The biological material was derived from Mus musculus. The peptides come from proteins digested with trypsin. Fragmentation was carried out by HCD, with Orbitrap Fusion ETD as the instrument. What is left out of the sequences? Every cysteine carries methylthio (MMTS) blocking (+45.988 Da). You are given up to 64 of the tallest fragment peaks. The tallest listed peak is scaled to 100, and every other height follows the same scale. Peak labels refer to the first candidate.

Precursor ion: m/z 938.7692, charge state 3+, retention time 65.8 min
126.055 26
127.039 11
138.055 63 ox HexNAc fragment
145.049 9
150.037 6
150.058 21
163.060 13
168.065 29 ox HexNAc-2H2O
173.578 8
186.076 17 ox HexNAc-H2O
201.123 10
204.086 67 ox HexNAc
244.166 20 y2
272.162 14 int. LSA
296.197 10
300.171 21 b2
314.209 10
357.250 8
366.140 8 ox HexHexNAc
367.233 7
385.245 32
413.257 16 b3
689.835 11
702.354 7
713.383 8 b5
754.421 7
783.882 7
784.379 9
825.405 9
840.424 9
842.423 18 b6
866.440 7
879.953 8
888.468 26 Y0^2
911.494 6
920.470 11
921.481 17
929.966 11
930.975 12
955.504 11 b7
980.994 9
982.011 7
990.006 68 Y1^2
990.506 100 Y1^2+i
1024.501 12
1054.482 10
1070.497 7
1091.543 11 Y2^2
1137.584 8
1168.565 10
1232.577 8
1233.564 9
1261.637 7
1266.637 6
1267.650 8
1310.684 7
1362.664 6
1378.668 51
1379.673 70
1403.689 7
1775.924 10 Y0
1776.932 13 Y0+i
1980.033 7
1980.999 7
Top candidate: LWLYHELSAFNGTPK with an N-glycan of about 1038 Da, composition not settled (0.90)